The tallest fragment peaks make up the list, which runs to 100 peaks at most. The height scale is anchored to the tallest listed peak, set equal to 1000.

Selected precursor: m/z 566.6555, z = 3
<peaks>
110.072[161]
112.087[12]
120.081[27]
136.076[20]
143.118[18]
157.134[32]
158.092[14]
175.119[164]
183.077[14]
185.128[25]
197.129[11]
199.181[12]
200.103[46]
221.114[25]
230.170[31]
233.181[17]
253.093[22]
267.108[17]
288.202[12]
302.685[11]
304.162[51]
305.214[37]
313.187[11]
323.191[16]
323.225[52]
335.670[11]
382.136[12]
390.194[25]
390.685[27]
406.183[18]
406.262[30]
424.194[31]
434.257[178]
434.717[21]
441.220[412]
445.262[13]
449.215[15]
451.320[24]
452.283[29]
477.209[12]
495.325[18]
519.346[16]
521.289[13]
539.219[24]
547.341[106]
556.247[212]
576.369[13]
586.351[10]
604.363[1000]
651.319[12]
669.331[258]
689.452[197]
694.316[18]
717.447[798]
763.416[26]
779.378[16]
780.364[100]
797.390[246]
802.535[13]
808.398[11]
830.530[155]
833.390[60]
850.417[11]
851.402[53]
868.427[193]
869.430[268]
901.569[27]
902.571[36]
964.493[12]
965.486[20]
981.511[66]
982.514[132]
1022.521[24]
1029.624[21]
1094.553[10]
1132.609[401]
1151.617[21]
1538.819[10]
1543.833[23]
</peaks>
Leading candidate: [TMTpro]-ELGILAQLDHER (high, 99%)
PTMs: a TMTpro tag on the N-terminus; Chemical formula: C68[13C]7H125N19[15N]2O23; Calculated mass: 1696.9433 Da; Share of listed intensity explained: 77%; Source protein: non-specific serine/threonine protein kinase (SPEG, A0A9F5IYB1); Observed mass: 1696.945 Da; Order not shown by the fragments: none
Interpreted peaks: imm H = 110.072 | imm R-NH3 = 112.087 | int. LA-CO = 157.134 | y1-NH3 = 158.092 | y1 = 175.119 | int. LA = 185.128 | int. AQ = 200.103 | y3++ = 221.114 | int. DH = 253.093 | int. HE = 267.108 | y2 = 304.162 | cleaved tag = 305.214 | int. LAQ = 313.187 | int. DHE = 382.136 | y6-H2O++ = 390.194 | y6-NH3++ = 390.685 | a1 = 406.262 | y3-NH3 = 424.194 | b1 = 434.257 | y7++ = 434.717 | y3 = 441.220 | a2 = 519.346 | y4-NH3 = 539.219 | b2 = 547.341 | y4 = 556.247 | a3 = 576.369 | b3-H2O = 586.351 | b3 = 604.363 | y5-H2O = 651.319 | y5 = 669.331 | a4 = 689.452 | b4 = 717.447 | y6-H2O = 779.378 | y6-NH3 = 780.364 | y6 = 797.390 | a5 = 802.535 | b5 = 830.530 | y7-H2O = 850.417 | y7-NH3 = 851.402 | y7 = 868.427 | b6 = 901.569 | y8-NH3 = 964.493 | y8 = 981.511 | b7 = 1029.624 | y10 = 1151.617

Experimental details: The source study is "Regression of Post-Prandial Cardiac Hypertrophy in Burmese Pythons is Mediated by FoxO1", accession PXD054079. Organism: Python bivittatus. Digested with trypsin. The peptides were measured on Q Exactive HF-X. These are deconvoluted peaks, so an ion of higher charge, the precursor included, can appear at its 1+ m/z.